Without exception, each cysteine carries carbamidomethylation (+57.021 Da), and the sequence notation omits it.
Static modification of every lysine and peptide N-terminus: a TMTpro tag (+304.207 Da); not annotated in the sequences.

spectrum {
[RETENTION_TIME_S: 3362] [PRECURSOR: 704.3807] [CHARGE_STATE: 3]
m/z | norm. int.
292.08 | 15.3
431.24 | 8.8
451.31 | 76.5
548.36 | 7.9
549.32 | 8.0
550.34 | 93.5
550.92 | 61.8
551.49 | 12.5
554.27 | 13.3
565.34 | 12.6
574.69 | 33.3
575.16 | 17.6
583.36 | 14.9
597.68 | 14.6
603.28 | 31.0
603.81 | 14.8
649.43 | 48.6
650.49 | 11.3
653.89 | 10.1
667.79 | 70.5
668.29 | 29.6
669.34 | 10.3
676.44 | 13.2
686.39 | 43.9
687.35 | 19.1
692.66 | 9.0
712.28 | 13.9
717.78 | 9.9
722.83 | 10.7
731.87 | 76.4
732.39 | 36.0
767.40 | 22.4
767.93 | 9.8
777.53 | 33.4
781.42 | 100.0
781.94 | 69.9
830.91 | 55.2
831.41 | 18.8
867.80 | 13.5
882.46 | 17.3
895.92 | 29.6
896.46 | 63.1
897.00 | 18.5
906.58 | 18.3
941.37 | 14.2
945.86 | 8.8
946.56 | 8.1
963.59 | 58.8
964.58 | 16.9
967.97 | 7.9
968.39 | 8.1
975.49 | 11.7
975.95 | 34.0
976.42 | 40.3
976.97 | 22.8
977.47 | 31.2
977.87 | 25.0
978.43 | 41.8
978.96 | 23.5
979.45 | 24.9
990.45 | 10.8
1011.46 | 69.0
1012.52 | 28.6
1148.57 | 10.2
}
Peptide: YDEVAEHGEQVVK (prob. 99%)
PTMs: only the fixed ones; Error: +0.5 ppm; Backbone bonds with an ion: 10 of 12; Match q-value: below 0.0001; Neutral mass: 2110.120 Da
Ions assigned:
- 451.31: y1+
- 550.34: y2+
- 550.92: y7++
- 574.69: b7++
- 583.36: b2+
- 603.28: b8++
- 649.43: y3+
- 650.49: y3+ isotope
- 667.79: b9++
- 712.28: b3+
- 722.83: b10-H2O++
- 731.87: b10++
- 777.53: y4+
- 781.42: b11++
- 830.91: b12++
- 882.46: b5+
- 906.58: y5+
- 946.56: y6-NH3+
- 963.59: y6+
- 964.58: y6+ isotope
- 1011.46: b6+
- 1012.52: b6+ isotope
- 1148.57: b7+

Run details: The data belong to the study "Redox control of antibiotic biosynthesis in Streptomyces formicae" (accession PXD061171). Species of origin: Streptomyces formicae. Conditions of this sample: material: whole-cell biomass; medium: SFM agar; time: 5 days growth. For digestion, trypsin was used. Mass spectrometer: Orbitrap Eclipse. Fragmentation method: CID. Fragments were measured at unit resolution, so match them within 0.5 m/z.